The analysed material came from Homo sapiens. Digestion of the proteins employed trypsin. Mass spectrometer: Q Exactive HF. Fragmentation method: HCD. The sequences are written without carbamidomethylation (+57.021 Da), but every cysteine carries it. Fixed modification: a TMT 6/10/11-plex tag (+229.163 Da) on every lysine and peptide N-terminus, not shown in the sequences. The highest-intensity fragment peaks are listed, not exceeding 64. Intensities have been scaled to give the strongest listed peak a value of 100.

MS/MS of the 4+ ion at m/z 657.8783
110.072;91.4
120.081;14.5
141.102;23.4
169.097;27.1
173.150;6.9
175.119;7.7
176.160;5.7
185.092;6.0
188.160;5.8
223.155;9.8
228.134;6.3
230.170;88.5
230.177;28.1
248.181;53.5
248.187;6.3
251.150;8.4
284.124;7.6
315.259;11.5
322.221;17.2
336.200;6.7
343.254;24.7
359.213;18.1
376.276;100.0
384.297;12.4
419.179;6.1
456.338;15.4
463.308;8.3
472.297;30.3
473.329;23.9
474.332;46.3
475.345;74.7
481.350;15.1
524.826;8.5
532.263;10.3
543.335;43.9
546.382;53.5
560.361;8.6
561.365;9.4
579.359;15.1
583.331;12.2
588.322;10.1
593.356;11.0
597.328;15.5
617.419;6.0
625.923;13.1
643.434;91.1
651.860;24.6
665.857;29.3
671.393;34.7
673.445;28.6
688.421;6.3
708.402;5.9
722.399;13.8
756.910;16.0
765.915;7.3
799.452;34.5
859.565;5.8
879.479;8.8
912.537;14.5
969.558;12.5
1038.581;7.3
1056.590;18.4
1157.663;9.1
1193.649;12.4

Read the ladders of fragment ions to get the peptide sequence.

The 4+ precursor at m/z 657.8783 corresponds to a neutral mass of 2627.484 Da.

For the y series, read from the C-terminus and start from water plus a proton (19.018):
y1 376.276: +357.258 = K(+229.16)
y2 475.345: +99.069 = V
y3 546.382: +71.037 = A
y4 643.434: +97.052 = P
From the end of the y ladder to the whole peptide (MH+): 1985.06 = a gap that this step does not resolve

b series, N-terminal residue first, counted from a proton (1.007):
b1 359.213: +358.206 = E with the terminal +229.16
b2 472.297: +113.084 = L/I
b3 543.335: +71.038 = A
b4 671.393: +128.058 = Q
b5 799.452: +128.059 = Q
b6 912.537: +113.085 = L/I
b7 969.558: +57.021 = G
b8 1056.590: +87.032 = S
b9 1193.649: +137.059 = H

Joining the ladders at b 1193.649 and y 643.434: 792.42 = a gap that this step does not resolve

The steps fix ELAQQLGSH[792.42 Da]PAVK, where a mass stands for residues that they leave open. Read L as L or I.

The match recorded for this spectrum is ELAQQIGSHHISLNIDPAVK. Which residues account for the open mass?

Gap 792.42 -> HISLNID (792.413)
Calculated mass 2627.480 Da; observed 2627.484 Da.

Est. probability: 99%
Assignments:
mz,ion
110.072,H immonium
141.102,int. PA-CO
169.097,int. PA
223.155,int. HI-CO
228.134,int. LN
230.170,intact tag
251.150,int. HI
284.124,int. DPA
322.221,y4^2+
359.213,b1
376.276,y1
419.179,int. GSHH
472.297,b2
475.345,y2
543.335,b3
546.382,y3
588.322,b9-H2O^2+
593.356,y9^2+
597.328,b9^2+
643.434,y4
665.857,b10^2+
671.393,b4
722.399,b11^2+
756.910,b12-H2O^2+
765.915,b12^2+
799.452,b5
879.479,b14^2+
912.537,b6
969.558,b7
1038.581,b8-H2O
1056.590,b8
1193.649,b9